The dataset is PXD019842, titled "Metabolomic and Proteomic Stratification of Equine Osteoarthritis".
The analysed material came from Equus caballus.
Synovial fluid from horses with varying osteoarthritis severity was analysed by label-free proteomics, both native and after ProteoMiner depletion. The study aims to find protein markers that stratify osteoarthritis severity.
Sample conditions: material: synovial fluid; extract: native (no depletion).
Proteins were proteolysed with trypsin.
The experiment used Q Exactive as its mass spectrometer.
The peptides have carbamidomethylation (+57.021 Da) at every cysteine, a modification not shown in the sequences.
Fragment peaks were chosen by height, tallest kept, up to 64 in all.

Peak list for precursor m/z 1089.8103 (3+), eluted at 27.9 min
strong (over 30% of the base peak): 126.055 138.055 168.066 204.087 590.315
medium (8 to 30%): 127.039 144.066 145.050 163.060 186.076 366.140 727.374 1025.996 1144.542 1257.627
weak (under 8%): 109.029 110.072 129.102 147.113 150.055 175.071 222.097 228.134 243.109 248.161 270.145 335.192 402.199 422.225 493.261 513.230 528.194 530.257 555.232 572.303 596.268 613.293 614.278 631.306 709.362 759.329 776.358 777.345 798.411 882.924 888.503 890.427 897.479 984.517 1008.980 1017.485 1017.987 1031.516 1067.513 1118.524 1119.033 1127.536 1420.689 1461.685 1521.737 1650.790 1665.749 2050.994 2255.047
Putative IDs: no confident match